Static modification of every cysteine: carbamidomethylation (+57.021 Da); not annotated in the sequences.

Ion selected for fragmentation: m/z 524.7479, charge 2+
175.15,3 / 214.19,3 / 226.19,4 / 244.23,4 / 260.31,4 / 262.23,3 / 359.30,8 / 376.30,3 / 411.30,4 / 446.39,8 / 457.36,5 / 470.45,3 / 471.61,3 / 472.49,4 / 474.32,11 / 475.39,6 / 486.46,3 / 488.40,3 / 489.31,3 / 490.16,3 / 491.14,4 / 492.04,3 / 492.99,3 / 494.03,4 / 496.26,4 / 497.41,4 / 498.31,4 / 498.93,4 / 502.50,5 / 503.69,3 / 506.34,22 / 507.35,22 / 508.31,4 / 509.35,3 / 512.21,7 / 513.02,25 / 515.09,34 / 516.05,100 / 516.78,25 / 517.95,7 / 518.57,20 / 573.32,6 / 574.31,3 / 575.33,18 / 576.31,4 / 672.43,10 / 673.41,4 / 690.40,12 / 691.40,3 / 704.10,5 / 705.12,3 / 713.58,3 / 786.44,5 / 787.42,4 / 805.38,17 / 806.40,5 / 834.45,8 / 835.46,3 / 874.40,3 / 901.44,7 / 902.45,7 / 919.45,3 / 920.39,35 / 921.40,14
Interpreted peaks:
- 175.15: y1
- 575.33: y5
- 805.38: y7
- 920.39: y8
- 244.23: b2
- 474.32: b4
- 874.40: b8
- 226.19: b2-H2O
- 359.30: y3 or b3
- 672.43: y6-H2O or b6-H2O
- 690.40: y6 or b6
- 516.05: parent-H2O^2+
- 576.31: y5 M+1
- 806.40: y7 M+1
- 921.40: y8 M+1
Best candidate: KDDDESALR [secure, 99%]
PTMs: none | Formula: C41H69N13O19 | Calculated monoisotopic mass: 1047.4833 Da | Precursor error: -1.9 ppm | Neutral mass: 1047.481 Da

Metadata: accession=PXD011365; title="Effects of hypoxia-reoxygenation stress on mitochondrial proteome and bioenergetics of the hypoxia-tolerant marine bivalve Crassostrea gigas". Material from Magallana gigas was analysed. Sample conditions: material: gill mitochondria; extract: phosphoprotein-enriched mitochondrial proteins. Proteins were proteolysed with trypsin. Low-resolution MS/MS; allow 0.5 m/z on fragment masses.